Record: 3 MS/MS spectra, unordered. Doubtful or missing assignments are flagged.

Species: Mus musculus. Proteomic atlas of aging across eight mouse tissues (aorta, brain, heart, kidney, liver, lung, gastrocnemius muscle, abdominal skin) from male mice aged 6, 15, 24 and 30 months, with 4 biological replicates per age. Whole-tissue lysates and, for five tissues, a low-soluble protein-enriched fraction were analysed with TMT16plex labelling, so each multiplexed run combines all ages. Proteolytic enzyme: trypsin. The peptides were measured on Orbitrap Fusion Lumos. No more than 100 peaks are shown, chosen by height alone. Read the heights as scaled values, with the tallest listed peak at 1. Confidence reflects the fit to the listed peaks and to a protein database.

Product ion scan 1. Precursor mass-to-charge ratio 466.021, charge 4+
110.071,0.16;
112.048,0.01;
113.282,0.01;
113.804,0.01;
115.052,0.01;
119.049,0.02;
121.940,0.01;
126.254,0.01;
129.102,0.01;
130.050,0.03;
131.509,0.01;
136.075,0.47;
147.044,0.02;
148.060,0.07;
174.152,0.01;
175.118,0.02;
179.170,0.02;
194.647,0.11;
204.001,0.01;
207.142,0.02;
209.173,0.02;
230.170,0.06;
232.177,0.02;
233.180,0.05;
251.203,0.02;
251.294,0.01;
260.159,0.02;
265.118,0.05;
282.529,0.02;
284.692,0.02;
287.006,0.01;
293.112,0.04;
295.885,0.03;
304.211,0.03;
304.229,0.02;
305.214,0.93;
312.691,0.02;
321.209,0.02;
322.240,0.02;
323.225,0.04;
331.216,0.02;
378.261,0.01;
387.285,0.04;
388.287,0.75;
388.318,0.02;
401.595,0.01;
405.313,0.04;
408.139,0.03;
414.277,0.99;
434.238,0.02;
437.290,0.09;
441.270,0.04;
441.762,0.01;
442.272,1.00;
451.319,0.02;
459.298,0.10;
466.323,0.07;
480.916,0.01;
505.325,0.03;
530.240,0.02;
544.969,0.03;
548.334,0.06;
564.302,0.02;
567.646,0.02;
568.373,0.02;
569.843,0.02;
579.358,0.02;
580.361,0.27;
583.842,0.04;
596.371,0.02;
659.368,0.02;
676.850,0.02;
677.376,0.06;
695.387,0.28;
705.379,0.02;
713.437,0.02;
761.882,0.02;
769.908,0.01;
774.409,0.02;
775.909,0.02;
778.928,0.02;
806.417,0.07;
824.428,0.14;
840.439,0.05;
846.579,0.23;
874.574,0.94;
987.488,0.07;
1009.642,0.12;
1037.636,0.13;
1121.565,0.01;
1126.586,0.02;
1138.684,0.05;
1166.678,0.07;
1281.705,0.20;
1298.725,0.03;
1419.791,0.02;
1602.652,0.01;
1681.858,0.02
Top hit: [+304.2071]-HK[+304.2071]YEN[+0.9840]K[+304.2071]E
ID confidence: near certain
Runners-up: none
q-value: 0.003; Protein's organism: Mus musculus; Residues whose order the peaks leave open: none
Peak identities: 148.06: y1, 580.36: y2, 695.39: y3, 824.43: y4, 987.49: y5, 1419.79: y6, 442.27: b1, 874.57: b2, 1037.64: b3, 1166.68: b4, 583.84: b4++, 1281.71: b5, 130.05: y1-H2O, 677.38: y3-H2O, 806.42: y4-H2O, 414.28: a1, 846.58: a2, 1009.64: a3, 1138.68: a4, 265.12: int. YE-CO, 293.11: int. YE, 408.14: int. YEN[+0.9840], 548.33: int. N[+0.9840]K[+304.2071], 568.37: int. K[+304.2071]Y-CO, 596.37: int. K[+304.2071]Y, 840.44: int. K[+304.2071]YEN[+0.9840], 110.07: H immonium, 136.08: Y immonium, 305.21: cleaved tag

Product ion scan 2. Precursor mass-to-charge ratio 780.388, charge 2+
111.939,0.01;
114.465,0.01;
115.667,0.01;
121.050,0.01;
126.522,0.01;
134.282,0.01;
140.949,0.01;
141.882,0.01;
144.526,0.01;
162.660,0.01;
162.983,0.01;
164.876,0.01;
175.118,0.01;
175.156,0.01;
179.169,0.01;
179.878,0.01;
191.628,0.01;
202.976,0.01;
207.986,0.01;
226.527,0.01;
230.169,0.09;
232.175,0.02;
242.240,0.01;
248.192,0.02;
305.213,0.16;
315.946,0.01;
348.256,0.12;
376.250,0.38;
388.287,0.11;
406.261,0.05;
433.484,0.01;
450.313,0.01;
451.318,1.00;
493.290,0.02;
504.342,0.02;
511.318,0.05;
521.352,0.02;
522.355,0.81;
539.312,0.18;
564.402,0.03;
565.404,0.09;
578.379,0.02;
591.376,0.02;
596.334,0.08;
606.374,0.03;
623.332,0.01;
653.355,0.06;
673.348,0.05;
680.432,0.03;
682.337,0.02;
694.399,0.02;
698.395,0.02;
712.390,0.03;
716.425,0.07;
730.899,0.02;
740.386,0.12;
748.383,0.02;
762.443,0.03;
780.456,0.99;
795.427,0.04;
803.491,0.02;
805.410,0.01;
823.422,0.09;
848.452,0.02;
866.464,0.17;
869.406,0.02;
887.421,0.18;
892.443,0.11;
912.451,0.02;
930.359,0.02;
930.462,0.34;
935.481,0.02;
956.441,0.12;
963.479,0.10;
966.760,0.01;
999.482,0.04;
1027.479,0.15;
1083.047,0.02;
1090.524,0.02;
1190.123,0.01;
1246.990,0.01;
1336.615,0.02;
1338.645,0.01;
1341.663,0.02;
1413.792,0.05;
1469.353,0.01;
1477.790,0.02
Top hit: [+304.2071]-AYGGSM[+15.9949]C[+45.9877]AK[+304.2071] picked at isotope +2
ID confidence: likely
Runners-up: none
Peak identities: 451.32: y1, 522.36: y2, 376.25: b1, 539.31: b2, 596.33: b3, 653.36: b4, 740.39: b5, 887.42: b6, 504.34: y2-H2O, 823.42: b6-CH4SO, 869.41: b6-H2O, 348.26: a1, 511.32: a2, 712.39: a5, 305.21: cleaved tag

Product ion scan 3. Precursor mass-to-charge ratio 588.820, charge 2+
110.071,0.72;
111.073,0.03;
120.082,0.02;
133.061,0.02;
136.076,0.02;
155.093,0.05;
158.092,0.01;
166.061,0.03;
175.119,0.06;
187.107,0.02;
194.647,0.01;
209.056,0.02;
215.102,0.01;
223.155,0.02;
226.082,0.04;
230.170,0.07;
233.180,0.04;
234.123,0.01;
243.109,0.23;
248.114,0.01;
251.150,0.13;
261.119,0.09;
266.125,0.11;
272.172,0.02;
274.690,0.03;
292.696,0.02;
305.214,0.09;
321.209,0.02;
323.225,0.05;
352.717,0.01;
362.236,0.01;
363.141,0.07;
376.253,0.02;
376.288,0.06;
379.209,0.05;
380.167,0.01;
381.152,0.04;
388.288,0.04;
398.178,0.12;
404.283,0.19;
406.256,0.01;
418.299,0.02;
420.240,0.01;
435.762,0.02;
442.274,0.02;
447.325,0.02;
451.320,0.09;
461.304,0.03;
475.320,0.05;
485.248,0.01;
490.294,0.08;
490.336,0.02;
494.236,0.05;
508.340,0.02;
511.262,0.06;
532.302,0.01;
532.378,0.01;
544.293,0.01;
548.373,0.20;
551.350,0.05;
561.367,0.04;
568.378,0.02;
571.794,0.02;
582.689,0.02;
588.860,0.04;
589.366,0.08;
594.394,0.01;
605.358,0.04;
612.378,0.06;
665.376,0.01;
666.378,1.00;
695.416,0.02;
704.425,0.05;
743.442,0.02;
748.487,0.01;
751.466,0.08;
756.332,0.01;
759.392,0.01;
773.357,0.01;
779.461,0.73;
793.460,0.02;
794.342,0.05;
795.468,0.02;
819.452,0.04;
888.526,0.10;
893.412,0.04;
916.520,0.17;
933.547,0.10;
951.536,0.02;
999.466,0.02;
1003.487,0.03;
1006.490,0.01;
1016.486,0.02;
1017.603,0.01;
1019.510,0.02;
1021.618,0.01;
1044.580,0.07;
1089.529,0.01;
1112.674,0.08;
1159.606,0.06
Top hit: [+304.2071]-VFDLHQN
ID confidence: near certain
Runners-up: none
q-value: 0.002; Cleavage: one end was not made by the enzyme; Residues whose order the peaks leave open: none
Peak identities: 261.12: y2, 398.18: y3, 511.26: y4, 773.36: y6, 404.28: b1, 551.35: b2, 666.38: b3, 779.46: b4, 916.52: b5, 1044.58: b6, 243.11: y2-H2O, 380.17: y3-H2O, 381.15: y3-NH3, 494.24: y4-NH3, 756.33: y6-NH3, 376.29: a1, 751.47: a4, 888.53: a5, 223.16: int. LH-CO, 251.15: int. LH, 266.13: int. HQ, 379.21: int. LHQ, 110.07: H immonium, 120.08: F immonium, 305.21: cleaved tag, 111.07: H immonium isotope